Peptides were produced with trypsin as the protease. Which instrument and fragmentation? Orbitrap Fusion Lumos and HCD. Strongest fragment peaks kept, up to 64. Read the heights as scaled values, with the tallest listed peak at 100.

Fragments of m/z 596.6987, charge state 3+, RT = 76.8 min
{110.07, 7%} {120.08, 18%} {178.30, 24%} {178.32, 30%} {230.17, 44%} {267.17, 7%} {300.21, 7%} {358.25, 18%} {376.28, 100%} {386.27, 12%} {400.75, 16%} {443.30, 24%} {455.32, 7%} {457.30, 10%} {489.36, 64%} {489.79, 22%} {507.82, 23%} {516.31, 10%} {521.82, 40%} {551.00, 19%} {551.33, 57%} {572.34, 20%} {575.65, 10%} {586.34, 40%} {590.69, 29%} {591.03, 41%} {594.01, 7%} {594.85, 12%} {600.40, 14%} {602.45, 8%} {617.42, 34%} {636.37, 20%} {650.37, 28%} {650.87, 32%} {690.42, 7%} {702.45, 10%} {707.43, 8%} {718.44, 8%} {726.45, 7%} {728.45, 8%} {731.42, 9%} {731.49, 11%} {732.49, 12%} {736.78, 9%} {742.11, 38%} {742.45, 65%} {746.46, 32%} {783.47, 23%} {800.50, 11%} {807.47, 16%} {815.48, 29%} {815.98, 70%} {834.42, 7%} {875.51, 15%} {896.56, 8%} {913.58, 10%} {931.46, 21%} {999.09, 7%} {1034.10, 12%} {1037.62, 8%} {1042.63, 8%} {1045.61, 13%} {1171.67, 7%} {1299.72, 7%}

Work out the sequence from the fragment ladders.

For the precursor at m/z 596.6987 in charge state 3+, the neutral mass is 1787.074 Da.

We read the y series from the C-terminus, starting from water plus a proton (19.018):
y1 376.28: +357.26 = K(+229.16)
y2 489.36: +113.08 = L/I
y3 617.42: +128.06 = Q
y4 746.46: +129.04 = E
y5 875.51: +129.05 = E
y7 1045.61: +170.10 = maybe A + V, or G + L/I; order not shown
The last y ion falls 742.47 short of MH+, which corresponds to an unassigned stretch

With a proton (1.007) as the starting point, the b ladder from the N-terminus reads:
b(n) 800.50: +799.49 = an unassigned stretch
b(n) 913.58: +113.08 = L/I
b(n) 1042.63: +129.05 = E
b(n) 1171.67: +129.04 = E
b(n) 1299.72: +128.05 = Q
(MH+ - H2O) less the final b ion: 470.35 = maybe K(+229.16) + L/I; order not shown

From b 800.50, y 1045.61 and the neutral mass: 57.02 = G

Combined: [742.47 Da]GLEEQLK(+229.16). These steps give only the mass of each gap. Leu and Ile weigh the same, so both are written L.

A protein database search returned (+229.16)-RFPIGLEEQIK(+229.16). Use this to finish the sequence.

(+229.16)-RFPI accounts for the 742.47 gap (calc. 742.469).
Peptide mass: 1787.071 Da (calculated).

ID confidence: near certain, 99%
Ion assignments: 376.28 y1, 489.36 y2, 617.42 y3, 746.46 y4, 875.51 y5, 1045.61 y7, 267.17 b2++, 800.50 b5, 400.75 b5++, 913.58 b6, 457.30 b6++, 1042.63 b7, 521.82 b7++, 1171.67 b8, 586.34 b8++, 1299.72 b9, 650.37 b9++, 600.40 y3-NH3, 728.45 y4-H2O, 516.31 b2-NH3, 726.45 b4-NH3, 783.47 b5-NH3, 896.56 b6-NH3, 590.69 p-H2O+++, 591.03 p-NH3+++, 120.08 immonium F, 230.17 tag ion, 650.87 b9++ iso1